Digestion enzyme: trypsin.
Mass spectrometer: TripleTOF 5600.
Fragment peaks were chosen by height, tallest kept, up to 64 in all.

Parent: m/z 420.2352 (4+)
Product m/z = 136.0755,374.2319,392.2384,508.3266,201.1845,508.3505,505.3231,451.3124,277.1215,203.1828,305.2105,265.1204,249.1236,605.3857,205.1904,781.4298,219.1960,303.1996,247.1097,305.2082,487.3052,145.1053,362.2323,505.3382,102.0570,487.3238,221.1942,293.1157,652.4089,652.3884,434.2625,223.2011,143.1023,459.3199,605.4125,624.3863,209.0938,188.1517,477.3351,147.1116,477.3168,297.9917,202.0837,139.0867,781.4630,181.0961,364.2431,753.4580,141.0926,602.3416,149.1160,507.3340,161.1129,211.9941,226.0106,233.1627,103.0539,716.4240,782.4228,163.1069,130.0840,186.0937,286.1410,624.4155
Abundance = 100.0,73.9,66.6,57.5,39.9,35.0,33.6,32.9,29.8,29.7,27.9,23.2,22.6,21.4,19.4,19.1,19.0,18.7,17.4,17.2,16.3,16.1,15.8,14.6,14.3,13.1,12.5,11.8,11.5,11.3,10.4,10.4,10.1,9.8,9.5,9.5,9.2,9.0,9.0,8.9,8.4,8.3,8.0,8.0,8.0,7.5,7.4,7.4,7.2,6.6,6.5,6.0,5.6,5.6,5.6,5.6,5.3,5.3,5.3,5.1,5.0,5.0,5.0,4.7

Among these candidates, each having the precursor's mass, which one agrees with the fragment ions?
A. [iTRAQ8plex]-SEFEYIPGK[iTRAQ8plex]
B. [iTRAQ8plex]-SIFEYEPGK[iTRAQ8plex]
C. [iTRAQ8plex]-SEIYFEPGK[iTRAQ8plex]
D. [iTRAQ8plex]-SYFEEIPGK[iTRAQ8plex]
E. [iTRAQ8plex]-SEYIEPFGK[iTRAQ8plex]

Choice B, [iTRAQ8plex]-SIFEYEPGK[iTRAQ8plex]. Looking at matched b and y ions, we get 4 for A, 7 for B, 4 for C, 4 for D and 2 for E.

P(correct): 99%
Fragment ions: [(136.0755, "imm(Y)"), (303.1996, "y3^2"), (305.2082, "tag ion"), (364.2431, "a1"), (392.2384, "b1"), (451.3124, "y1"), (505.3231, "b2"), (605.3857, "y3"), (652.3884, "b3"), (781.4298, "b4")]